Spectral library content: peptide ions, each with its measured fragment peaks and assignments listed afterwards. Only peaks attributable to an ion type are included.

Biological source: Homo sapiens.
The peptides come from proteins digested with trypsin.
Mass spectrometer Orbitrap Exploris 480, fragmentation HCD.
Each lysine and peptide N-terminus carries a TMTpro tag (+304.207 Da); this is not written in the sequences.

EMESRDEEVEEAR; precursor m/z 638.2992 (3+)
112.087 24 imm. R-NH3
157.109 8 y1-H2O
158.093 27 y1-NH3
175.119 93 y1
229.130 14 y2-NH3
246.156 100 y2
305.215 19 whole tag
375.199 19 y3
434.257 13 b1
504.240 12 y4
565.297 13 b2
603.310 19 y5
610.281 19 y10++
694.341 13 b3
732.354 13 y6
740.323 9 y12++
861.395 21 y7
976.423 20 y8
1202.527 12 y10-NH3
ID confidence: confident, 99%

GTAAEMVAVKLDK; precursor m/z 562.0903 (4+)
305.214 47 whole tag
362.236 4 b1
451.320 100 y1
463.284 6 b2
516.311 4 b3-H2O
534.320 21 b3
556.370 9 y4++
566.347 14 y2
603.415 6 int AVK
605.358 26 b4
605.902 5 y5++
641.423 6 y6++
679.431 8 y3
706.406 5 a5
734.400 61 b5
865.441 20 b6
ID confidence: confident, 99%